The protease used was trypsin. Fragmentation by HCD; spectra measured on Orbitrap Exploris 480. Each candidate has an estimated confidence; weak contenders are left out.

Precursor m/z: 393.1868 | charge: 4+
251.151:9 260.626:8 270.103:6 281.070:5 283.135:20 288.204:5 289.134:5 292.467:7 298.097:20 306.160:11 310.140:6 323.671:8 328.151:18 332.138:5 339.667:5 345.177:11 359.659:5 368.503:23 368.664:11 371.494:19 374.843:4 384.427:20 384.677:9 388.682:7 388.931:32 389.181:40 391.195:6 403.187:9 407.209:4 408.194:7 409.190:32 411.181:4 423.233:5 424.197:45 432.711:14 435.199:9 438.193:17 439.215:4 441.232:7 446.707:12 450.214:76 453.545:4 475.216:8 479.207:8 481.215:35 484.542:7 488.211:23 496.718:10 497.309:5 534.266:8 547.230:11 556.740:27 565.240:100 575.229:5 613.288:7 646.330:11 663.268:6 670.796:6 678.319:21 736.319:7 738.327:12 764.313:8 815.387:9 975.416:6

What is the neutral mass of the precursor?
(m/z − 1.00728) × 4 = 1568.718 Da.

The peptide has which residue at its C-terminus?
Arginine, written R.

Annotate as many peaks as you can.
306.160 y2+, 450.214 y4+, 565.240 y5+, 678.319 y6+, 339.667 y6++, 815.387 y7+, 408.194 y7++, 975.416 y8+, 488.211 y8++, 556.740 y9++, 371.494 y9+++, 613.288 y10++, 409.190 y10+++, 670.796 y11++, 481.215 y12+++, 345.177 b3+, 446.707 b7++, 289.134 y2-NH3+, 547.230 y5-H2O+, 479.207 y8-H2O++, 328.151 b3-NH3+, 441.232 b4-NH3+, 738.327 b6-NH3+, 438.193 b7-NH3++, 388.682 parent-H2O++++, 388.931 parent-NH3++++, 251.151 int(LH), 270.103 int(HC[Carbamidomethyl]-CO), 298.097 int(HC[Carbamidomethyl]), 411.181 int(LHC[Carbamidomethyl]), 389.181 parent-NH3++++ isotope

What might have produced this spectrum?
KTDLHC[Carbamidomethyl]HLDGSMR
Match confidence: 99%

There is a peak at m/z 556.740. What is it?
For m/z 556.740, the assignment is y9++: the last 9 residues (HCHLDGSMR), charge 2+.

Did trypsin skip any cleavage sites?
1 missed: after K1.

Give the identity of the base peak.
m/z 565.240 is assigned as y5+, that is, the last 5 residues (DGSMR), charge 1+.

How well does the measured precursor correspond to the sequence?
Calculated m/z 393.1870 implies an error of -0.4 ppm.